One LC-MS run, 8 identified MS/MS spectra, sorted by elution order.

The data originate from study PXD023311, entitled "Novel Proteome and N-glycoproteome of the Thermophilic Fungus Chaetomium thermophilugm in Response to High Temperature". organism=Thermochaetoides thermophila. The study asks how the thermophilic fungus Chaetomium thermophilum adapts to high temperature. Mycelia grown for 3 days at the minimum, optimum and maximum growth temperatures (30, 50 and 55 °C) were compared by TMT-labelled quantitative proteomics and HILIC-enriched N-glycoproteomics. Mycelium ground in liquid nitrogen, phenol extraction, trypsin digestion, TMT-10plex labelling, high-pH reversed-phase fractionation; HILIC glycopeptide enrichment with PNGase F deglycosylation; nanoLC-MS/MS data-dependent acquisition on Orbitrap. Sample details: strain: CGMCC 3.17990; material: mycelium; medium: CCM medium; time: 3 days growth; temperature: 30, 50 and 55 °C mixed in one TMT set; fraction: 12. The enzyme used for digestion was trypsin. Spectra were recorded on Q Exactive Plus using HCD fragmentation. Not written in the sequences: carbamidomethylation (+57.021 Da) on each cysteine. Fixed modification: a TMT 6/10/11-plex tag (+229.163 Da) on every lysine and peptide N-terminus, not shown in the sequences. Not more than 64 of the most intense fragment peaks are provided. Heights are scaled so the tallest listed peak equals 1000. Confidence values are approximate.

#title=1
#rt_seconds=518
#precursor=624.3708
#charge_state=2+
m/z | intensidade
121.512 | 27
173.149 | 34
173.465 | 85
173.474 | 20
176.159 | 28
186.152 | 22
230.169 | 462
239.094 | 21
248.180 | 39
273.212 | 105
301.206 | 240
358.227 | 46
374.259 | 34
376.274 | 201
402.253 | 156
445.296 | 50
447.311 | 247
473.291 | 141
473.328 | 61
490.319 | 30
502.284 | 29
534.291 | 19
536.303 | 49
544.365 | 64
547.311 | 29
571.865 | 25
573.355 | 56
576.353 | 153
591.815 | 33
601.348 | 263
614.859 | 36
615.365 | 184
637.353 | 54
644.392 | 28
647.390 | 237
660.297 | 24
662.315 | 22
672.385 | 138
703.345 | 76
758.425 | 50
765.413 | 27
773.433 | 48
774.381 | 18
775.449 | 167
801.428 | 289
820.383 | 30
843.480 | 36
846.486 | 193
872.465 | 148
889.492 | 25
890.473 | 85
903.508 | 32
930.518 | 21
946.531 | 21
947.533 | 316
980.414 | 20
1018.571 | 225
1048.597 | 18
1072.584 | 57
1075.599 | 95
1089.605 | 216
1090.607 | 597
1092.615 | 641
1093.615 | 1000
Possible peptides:
#1 ATAQAEAK | firm, 99%
Modified residues: only the fixed ones
Formula: C48[13C]8H96N12[15N]2O17
Precursor error: -1.3 ppm
Protein match: NECAP PHear domain-containing protein (CTHT_0030630, G0S443)
Assigned peaks: y1 376.274, y2 447.311, y3 576.353, y4 647.390, y5 775.449, y6 846.486, y7 947.533, b1 301.206, b2 402.253, b3 473.291, b4 601.348, b5 672.385, b6 801.428, b7 872.465, y5-NH3 758.425, a1 273.212, a2 374.259, a3 445.296, a4 573.355, a5 644.392, a6 773.433, p-H2O²⁺ 615.365, tag ion 230.169
Probable co-eluting peptide: AGSGCTGCEQTCK, charge 3, m/z 625.29; its peaks: b2 358.227, b4 502.284, y2 536.303, y3 637.353, b5 662.315, y4 765.413, b7 820.383, b8 980.414

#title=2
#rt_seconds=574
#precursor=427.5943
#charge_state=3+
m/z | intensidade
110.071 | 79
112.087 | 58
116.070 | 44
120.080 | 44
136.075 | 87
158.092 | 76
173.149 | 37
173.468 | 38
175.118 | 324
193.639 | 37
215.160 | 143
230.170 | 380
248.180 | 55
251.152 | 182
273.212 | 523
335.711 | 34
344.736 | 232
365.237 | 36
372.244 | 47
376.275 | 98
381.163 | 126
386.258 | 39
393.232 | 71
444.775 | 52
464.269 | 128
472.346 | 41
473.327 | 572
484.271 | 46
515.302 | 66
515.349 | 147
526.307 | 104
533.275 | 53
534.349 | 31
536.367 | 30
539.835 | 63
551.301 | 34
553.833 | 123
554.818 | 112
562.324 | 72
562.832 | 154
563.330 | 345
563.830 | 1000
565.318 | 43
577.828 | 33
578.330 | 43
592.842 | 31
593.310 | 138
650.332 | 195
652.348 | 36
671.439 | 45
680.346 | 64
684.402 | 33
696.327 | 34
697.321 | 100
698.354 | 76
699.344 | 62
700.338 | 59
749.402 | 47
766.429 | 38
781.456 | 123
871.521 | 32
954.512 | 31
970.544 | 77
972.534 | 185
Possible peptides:
#1 YAEGVKR | firm, 99%
Modified residues: only the fixed ones
Formula: C52[13C]8H99N13[15N]2O15
Precursor error: -3.4 ppm
Protein match: Formate dehydrogenase (FDH, G0SGU4)
Assigned peaks: y1 175.118, y4²⁺ 344.736, y6²⁺ 444.775, b1 393.232, b2 464.269, b3 593.310, b4 650.332, b5 749.402, b6²⁺ 553.833, y1-NH3 158.092, y2-NH3 515.349, y4-NH3 671.439, y6-NH3 871.521, a1 365.237, a3 565.318, Imm-R-NH3 112.087, Imm-Y 136.075, tag ion 230.170

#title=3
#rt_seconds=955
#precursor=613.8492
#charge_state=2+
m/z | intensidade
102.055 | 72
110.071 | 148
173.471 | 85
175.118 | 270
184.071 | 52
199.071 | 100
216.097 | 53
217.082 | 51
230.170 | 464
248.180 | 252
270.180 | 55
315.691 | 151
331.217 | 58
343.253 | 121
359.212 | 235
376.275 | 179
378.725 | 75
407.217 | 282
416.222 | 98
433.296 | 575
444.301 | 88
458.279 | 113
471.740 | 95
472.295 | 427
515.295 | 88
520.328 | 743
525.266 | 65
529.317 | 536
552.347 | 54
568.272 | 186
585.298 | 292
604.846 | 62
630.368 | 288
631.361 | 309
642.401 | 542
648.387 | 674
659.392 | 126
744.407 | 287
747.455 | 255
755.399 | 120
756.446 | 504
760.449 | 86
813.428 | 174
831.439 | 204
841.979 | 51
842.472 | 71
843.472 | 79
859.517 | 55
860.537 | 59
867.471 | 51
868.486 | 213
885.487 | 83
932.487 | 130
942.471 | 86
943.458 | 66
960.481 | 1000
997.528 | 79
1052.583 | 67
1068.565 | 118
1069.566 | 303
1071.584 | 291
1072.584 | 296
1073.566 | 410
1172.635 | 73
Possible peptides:
#1 ELGIPPSER | firm, 98%
Modified residues: only the fixed ones
Formula: C51[13C]4H92N13[15N]O17
Precursor error: -2.5 ppm
Protein match: Mitochondrial respiratory chain complexes assembly protein rca1-like protein (CTHT_0029080, G0S820)
Assigned peaks: y1 175.118, y5 585.298, y7 755.399, y8 868.486, b1 359.212, b2 472.295, b3 529.317, b4 642.401, b8 1052.583, y5-NH3 568.272, a1 331.217, a2 444.301, p-H2O²⁺ 604.846, Imm-E 102.055, tag ion 230.170

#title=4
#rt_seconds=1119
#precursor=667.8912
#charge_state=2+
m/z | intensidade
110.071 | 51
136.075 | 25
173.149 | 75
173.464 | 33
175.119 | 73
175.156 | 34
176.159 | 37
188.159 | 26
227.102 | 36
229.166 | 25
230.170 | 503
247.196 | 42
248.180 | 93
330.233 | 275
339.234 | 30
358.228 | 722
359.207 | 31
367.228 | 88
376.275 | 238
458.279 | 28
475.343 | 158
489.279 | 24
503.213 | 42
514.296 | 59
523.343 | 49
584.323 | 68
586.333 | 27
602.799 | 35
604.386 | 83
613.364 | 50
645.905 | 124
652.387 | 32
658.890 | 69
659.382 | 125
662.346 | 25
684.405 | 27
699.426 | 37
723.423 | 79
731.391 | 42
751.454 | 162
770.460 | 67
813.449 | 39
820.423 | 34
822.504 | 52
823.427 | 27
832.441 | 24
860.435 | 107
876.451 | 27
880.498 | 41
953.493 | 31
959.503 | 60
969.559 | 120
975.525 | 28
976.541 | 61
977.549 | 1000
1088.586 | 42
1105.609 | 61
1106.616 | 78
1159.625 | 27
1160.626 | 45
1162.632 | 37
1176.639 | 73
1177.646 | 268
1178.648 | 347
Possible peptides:
#1 QPEFEVK | firm, 99%
Modified residues: only the fixed ones
Formula: C56[13C]8H101N11[15N]2O17
Precursor error: +2.3 ppm
Protein match: Putative vacuolar protein sorting-associated protein (CTHT_0068290, G0SH11)
Assigned peaks: y1 376.275, y2 475.343, y3 604.386, y4 751.454, y5 880.498, y6 977.549, y6²⁺ 489.279, b1 358.228, b3 584.323, b4 731.391, b5 860.435, b6 959.503, y4-H2O²⁺ 367.228, a1 330.233, a5 832.441, p-H2O²⁺ 658.890, p-NH3²⁺ 659.382, internal PE 227.102, internal PEFE 503.213, tag ion 230.170
Probable co-eluting peptide: EVAGLAPYER, charge 2, m/z 667.37; its peaks: y1 175.119, b2 458.279, b5 699.426, b6 770.460, y8 876.451, y9 975.525, b9 1159.625

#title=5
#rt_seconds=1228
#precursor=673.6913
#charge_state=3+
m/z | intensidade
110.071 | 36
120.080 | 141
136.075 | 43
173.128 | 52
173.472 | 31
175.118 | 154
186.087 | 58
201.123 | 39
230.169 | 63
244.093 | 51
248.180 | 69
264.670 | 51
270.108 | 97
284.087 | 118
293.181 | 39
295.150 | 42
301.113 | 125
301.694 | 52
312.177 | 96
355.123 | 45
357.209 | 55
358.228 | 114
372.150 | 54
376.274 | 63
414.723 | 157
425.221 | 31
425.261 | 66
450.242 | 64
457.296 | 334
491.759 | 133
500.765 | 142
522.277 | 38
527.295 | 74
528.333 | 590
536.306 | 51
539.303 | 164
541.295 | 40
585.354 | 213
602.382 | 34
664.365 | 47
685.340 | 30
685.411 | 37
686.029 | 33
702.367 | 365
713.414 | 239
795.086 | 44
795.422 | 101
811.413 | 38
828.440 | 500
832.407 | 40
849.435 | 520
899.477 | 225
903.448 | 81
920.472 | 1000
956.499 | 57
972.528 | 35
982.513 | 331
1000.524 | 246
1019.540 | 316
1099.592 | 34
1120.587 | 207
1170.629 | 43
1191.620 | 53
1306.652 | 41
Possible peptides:
#1 QVAGQDATVAFYNLHR | firm, 99%
Modified residues: only the fixed ones
Formula: C87[13C]4H140N25[15N]O26
Precursor error: -0.8 ppm
Protein match: Acyl-CoA dehydrogenase-like protein (CTHT_0063350, G0SED4)
Assigned peaks: y1 175.118, y2 312.177, y3 425.261, y4 539.303, y5 702.367, y6 849.435, y6²⁺ 425.221, y7 920.472, y8 1019.540, y9 1120.587, y10 1191.620, y11 1306.652, b1 358.228, b2 457.296, b3 528.333, b4 585.354, b5 713.414, b6 828.440, b7 899.477, b8 1000.524, b9 1099.592, b10 1170.629, y2-NH3 295.150, y4-NH3 522.277, y5-NH3 685.340, y6-NH3 832.407, y7-NH3 903.448, b6-NH3 811.413, b8-H2O 982.513, a8 972.528, internal TV-CO 173.128, internal GQ 186.087, internal TV 201.123, internal QD 244.093, internal GQD 301.113, internal AGQD 372.150, Imm-H 110.071, Imm-F 120.080, Imm-Y 136.075, tag ion 230.169

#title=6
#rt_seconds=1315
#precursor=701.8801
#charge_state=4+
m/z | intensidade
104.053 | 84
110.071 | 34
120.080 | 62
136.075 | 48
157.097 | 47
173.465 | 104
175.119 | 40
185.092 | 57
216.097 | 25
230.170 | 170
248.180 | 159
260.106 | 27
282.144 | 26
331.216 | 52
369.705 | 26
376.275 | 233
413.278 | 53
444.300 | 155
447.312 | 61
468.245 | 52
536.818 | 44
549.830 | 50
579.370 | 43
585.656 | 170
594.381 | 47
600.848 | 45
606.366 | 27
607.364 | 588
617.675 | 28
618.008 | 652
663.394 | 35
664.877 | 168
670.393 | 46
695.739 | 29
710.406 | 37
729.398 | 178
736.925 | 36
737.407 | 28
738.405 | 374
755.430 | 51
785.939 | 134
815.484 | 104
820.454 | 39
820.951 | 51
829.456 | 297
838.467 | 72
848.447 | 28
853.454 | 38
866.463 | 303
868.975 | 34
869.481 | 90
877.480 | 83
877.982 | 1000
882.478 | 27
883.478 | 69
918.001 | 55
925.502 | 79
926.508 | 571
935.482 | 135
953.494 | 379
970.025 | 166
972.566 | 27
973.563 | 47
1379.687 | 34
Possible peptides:
#1 TLYMQSPPSLEQQTRPNLDK | firm, 99%
Modified residues: only the fixed ones
Formula: C117[13C]8H204N30[15N]2O38S
Precursor error: -1.1 ppm
Protein match: NEDD8-activating enzyme E1 catalytic subunit (CTHT_0057060, G0SCF8)
Assigned peaks: y1 376.275, y5 815.484, y7²⁺ 536.818, y8²⁺ 600.848, y9²⁺ 664.877, y10²⁺ 729.398, y11²⁺ 785.939, y12²⁺ 829.456, y13²⁺ 877.982, y13³⁺ 585.656, y14²⁺ 926.508, y14³⁺ 618.008, y15²⁺ 970.025, b1 331.216, b2 444.300, b3 607.364, b4 738.405, b5 866.463, b6 953.494, y12-H2O²⁺ 820.454, y13-H2O²⁺ 868.975, y14-NH3²⁺ 918.001, b5-H2O 848.447, b6-H2O 935.482, a3 579.370, a4 710.406, a5 838.467, a6 925.502, internal SP-CO 157.097, internal SP 185.092, internal QS 216.097, internal MQ 260.106, internal SPP 282.144, Imm-M 104.053, Imm-Y 136.075, tag ion 230.170, y12-H2O²⁺ isotope 820.951

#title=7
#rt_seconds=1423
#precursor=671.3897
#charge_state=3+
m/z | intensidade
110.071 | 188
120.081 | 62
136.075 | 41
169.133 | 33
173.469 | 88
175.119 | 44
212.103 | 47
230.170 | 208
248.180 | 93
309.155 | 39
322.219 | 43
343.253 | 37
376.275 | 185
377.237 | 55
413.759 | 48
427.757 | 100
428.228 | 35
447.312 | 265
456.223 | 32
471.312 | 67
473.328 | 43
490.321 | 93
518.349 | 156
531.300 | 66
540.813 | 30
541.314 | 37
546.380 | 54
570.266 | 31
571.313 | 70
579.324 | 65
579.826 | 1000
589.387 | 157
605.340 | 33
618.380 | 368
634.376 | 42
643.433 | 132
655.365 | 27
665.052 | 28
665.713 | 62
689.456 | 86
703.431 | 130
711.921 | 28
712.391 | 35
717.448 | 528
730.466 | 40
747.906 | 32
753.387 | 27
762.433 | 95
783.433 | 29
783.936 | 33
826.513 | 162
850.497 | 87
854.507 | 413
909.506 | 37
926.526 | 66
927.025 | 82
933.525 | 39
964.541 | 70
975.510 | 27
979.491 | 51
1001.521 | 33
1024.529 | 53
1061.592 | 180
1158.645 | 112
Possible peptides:
#1 FIQVHPPNFNAAAK | good, 90%
Modified residues: only the fixed ones
Formula: C89[13C]8H148N22[15N]2O22
Precursor error: +3.2 ppm
Protein match: General negative regulator of transcription subunit 1 (CTHT_0042750, G0SAL9)
Assigned peaks: y1 376.275, y2 447.312, y3 518.349, y4 589.387, y5 703.431, y6 850.497, y7 964.541, y8 1061.592, y8²⁺ 531.300, y9 1158.645, y9²⁺ 579.826, b1 377.237, b2 490.321, b3 618.380, b4 717.448, b5 854.507, b5²⁺ 427.757, b9²⁺ 655.365, b10²⁺ 712.391, b11²⁺ 747.906, y9-NH3²⁺ 571.313, a4 689.456, a5 826.513, p-NH3³⁺ 665.713, internal PN 212.103, internal PPN 309.155, internal PPNF 456.223, internal PPNFN 570.266, Imm-H 110.071, Imm-F 120.081, tag ion 230.170
Probable co-eluting peptide: IQYQFDEESPVAK, charge 3, m/z 671.36; its peaks: b2 471.312, y3 546.380, b3 634.376, y4 643.433, y5 730.466, b4 762.433, b5 909.506, b6 1024.529

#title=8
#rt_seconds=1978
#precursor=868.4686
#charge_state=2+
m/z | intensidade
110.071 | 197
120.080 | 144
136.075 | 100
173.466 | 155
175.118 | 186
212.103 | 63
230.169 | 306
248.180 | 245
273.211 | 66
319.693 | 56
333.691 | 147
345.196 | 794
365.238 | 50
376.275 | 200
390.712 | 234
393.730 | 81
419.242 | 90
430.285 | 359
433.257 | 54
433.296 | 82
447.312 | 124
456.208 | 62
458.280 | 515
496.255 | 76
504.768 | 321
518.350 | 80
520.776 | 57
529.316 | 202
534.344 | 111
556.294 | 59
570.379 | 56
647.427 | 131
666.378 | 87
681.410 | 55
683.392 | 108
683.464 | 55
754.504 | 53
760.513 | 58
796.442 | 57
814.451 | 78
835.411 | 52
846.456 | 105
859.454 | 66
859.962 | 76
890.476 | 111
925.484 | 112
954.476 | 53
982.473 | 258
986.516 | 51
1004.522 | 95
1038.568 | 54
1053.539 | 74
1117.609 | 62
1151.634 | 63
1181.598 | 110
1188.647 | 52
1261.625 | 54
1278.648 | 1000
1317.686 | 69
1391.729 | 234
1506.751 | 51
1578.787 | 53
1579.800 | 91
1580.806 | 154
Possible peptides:
#1 DIPGAYGTLAELMR | good, 90%
Modified residues: only the fixed ones
Formula: C74[13C]4H127N18[15N]O23S
Precursor error: +2.8 ppm
Protein match: Structural maintenance of chromosomes protein (CTHT_0026200, G0S6B9)
Assigned peaks: y1 175.118, y3 419.242, y8 890.476, y9 1053.539, y11 1181.598, y12 1278.648, y13 1391.729, b1 345.196, b2 458.280, b5 683.392, b6 846.456, b8 1004.522, b9 1117.609, b10 1188.647, b11 1317.686, y12-NH3 1261.625, b8-H2O 986.516, a2 430.285, p-H2O²⁺ 859.454, Imm-Y 136.075, tag ion 230.169, p-H2O²⁺ isotope 859.962